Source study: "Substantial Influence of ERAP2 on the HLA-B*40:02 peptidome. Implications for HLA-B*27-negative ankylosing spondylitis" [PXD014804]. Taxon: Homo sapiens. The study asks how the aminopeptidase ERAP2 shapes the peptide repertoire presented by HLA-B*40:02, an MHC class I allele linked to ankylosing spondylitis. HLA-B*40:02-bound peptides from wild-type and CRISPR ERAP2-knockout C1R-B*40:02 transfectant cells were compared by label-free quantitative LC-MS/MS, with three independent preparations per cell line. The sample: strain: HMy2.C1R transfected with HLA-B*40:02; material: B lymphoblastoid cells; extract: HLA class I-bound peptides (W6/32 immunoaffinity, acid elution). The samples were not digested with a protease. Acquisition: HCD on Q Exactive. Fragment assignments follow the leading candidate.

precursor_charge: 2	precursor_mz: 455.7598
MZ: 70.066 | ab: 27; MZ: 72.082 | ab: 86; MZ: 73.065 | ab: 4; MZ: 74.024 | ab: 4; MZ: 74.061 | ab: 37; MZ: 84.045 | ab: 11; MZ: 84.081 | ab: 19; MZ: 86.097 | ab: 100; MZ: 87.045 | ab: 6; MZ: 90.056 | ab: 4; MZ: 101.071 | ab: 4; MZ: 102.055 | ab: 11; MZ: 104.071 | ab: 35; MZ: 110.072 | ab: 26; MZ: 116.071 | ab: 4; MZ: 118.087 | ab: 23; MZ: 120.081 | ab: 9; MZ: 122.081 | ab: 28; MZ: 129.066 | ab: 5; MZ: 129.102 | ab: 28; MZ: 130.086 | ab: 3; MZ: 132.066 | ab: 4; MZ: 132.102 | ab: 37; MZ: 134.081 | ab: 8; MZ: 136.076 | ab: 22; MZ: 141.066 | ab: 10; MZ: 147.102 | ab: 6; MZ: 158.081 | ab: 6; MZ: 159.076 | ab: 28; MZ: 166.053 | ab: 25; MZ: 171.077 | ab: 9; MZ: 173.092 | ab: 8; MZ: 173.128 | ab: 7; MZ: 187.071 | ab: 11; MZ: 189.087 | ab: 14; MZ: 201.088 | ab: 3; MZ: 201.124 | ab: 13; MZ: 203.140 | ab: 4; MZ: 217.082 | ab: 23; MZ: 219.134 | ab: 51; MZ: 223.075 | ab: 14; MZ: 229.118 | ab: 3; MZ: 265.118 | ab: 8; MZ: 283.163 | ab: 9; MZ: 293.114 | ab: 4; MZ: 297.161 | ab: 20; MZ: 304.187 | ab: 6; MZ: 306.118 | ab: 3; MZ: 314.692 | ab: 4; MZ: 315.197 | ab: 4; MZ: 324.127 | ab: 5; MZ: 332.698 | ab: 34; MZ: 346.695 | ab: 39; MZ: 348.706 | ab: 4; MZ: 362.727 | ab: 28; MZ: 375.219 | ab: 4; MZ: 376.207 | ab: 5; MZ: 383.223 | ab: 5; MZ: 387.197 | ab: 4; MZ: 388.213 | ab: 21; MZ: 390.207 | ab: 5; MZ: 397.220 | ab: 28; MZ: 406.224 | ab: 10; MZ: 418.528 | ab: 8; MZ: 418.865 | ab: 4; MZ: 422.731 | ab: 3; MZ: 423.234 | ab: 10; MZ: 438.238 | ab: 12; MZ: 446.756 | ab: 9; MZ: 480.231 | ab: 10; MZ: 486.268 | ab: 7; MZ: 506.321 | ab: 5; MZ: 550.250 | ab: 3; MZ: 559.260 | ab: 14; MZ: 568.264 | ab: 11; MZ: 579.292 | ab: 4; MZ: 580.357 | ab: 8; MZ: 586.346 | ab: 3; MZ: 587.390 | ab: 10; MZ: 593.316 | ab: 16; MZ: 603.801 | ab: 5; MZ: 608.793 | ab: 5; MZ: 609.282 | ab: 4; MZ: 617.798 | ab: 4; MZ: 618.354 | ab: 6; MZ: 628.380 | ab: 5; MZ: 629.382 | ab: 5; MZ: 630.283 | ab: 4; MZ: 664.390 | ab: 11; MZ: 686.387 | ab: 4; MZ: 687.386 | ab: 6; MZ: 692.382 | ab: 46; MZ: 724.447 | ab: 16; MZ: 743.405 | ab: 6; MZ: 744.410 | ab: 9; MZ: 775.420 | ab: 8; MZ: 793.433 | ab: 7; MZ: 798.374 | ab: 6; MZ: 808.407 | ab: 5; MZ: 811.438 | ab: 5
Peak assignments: 118.087 = y1+ +V, 219.134 = y2+ +T, 587.390 = y5+ +RLV, 724.447 = y6+ +H, 362.727 = y6++, 187.071 = b2+ +GE, 324.127 = b3+ +H, 480.231 = b4+ +R, 593.316 = b5+ +L, 297.161 = b5++, 692.382 = b6+ +V, 346.695 = b6++, 793.433 = b7+ +T, 397.220 = b7++, 201.124 = y2-H2O+, 306.118 = b3-H2O+, 775.420 = b7-H2O+, 388.213 = b7-H2O++, 159.076 = a2+, 664.390 = a6+, 446.756 = parent-H2O++, 506.321 = internal-HRLV, 72.082 = imm. V, 74.061 = imm. T, 84.045 = imm. E-H2O, 86.097 = imm. L/I, 102.055 = imm. E, 110.072 = imm. H
Proposed peptide: GEHRLVTV
Chance of being right: 99%
Other candidates: nothing close
PTMs: none
Elemental formula: C39H67N13O12
Precursor error: +2.0 ppm
Organism: Homo sapiens
Order not fixed by the main ion series: G1-E2
Looks chimeric with: TDLRVTGM[+15.9949], charge 2, m/z 454.73; its peaks: 166.053 = y1+, 217.082 = b2+, 223.075 = y2+, 486.268 = b4+, 579.292 = y5+, 686.387 = b6+, 743.405 = b7+